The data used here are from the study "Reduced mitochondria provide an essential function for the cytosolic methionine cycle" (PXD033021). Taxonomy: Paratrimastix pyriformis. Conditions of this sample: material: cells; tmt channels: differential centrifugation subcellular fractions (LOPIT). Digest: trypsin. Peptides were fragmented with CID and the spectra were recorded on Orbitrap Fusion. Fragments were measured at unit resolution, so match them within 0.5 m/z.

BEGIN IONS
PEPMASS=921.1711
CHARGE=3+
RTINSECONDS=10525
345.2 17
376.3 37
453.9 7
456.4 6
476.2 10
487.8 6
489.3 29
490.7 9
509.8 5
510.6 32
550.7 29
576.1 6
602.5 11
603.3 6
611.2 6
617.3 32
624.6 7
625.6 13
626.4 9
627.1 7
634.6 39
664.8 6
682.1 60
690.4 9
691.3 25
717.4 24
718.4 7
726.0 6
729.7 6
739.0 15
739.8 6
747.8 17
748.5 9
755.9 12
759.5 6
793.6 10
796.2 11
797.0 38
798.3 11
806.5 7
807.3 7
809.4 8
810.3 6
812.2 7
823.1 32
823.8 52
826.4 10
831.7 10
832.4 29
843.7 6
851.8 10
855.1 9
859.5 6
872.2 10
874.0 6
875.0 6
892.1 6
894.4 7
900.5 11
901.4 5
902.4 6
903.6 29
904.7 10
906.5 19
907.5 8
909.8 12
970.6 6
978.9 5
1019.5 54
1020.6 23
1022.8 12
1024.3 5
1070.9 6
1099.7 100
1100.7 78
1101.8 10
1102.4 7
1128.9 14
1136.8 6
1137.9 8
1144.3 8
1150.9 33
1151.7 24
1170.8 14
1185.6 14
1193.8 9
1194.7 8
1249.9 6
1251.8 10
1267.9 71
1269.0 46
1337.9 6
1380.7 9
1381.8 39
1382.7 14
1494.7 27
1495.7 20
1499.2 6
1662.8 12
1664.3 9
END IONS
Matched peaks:
m/z 376.3: y1 +K(tmt)
m/z 489.3: y2 +L
m/z 602.5: y3 +I
m/z 717.4: y4 +D
m/z 903.6: y5 +W
m/z 1099.7: y7 +PV
m/z 1170.8: y8 +A
m/z 1267.9: y9 +P
m/z 634.6: y9^2+
m/z 1381.8: y10 +N
m/z 755.9: y11^2+ +E
m/z 806.5: y12^2+ +T
m/z 872.2: y13^2+ +M
m/z 1128.9: y18^2+
m/z 906.5: b6
m/z 1019.5: b7 +L
m/z 1251.8: b9 +MT
m/z 1380.7: b10 +E
m/z 1494.7: b11 +N
m/z 747.8: b11^2+
m/z 1662.8: b13 +PA
m/z 832.4: b13^2+
m/z 1193.8: b19^2+
m/z 682.1: b10-H2O^2+
m/z 739.0: b11-H2O^2+
m/z 823.1: b13-H2O^2+
m/z 691.3: y10^2+ or b10^2+
m/z 718.4: y4 13C
m/z 904.7: y5 13C
m/z 907.5: b6 13C
m/z 1020.6: b7 13C
m/z 1100.7: y7 13C
m/z 1269.0: y9 13C
m/z 1382.7: y10 13C
m/z 1495.7: b11 13C
ID: (tmt)-FETADLLMTENPAPVWDILK(tmt), probability 99%
Mass error: +3.6 ppm
Intensity explained: 58%
Bonds covered: 14 of 19
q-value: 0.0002
Neutral mass: 2760.491 Da
Residues whose order the peaks leave open: F1-E2, T3-L6, P14-V15